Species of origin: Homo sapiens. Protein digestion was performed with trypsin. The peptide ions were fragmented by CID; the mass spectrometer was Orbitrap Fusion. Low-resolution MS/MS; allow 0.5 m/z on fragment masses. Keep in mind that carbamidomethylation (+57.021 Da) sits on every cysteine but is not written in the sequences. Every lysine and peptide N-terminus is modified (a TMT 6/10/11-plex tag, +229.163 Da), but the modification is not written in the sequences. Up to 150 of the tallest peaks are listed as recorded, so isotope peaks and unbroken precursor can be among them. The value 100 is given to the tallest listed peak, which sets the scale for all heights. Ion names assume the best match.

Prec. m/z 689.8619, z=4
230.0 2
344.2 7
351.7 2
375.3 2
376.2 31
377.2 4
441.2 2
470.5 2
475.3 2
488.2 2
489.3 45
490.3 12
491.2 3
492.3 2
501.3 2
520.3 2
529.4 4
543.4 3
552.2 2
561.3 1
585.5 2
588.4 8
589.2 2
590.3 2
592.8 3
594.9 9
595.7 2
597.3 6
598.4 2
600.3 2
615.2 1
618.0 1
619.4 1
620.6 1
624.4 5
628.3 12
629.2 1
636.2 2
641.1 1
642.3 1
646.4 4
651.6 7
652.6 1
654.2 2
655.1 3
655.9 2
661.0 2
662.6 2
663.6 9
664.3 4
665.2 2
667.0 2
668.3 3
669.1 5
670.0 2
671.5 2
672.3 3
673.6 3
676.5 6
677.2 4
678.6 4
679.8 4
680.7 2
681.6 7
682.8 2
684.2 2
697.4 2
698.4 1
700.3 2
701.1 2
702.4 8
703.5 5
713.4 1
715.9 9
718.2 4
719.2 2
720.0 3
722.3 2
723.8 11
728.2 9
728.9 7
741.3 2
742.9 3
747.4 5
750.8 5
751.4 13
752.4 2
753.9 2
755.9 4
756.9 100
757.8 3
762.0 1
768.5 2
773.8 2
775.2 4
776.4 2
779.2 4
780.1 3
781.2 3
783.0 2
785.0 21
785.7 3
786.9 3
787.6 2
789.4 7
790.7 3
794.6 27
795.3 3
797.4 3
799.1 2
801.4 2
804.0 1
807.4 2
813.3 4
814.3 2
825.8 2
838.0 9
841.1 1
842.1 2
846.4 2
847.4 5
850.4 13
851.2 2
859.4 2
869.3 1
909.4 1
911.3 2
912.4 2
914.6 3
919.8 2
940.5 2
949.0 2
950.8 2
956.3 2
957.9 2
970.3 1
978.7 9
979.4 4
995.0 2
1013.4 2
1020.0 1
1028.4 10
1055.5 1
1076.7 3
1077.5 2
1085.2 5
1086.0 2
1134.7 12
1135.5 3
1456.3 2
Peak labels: 344.2: b1, 376.2: y1, 377.2: y1 iso1, 441.2: b2, 489.3: y2, 490.3: y2 iso1, 588.4: y3, 589.2: y3 iso1, 594.9: y8^2, 597.3: b4, 598.4: b4 iso1, 628.3: b11^2, 663.6: b12^2, 702.4: y4, 703.5: y4 iso1, 715.9: y10^2, 728.2: b13^2, 751.4: y11^2, 785.0: b14^2, 850.4: b15^2, 978.7: b17^2, 995.0: y16^2, 1028.4: b18^2, 1134.7: b20^2
Plausible peptides:
- NPGVGNGDDEAAELMQQVNVLK, probability 0.99
Modifications: only the fixed ones
Monoisotopic mass: 2755.4216 Da
Intensity explained: 36%
Backbone bonds with an ion: 14 of 21
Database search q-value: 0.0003
Species: Homo sapiens
Neutral mass: 2755.418 Da
Residues the ladder does not order: G3-V4, G5-N6, G7-A11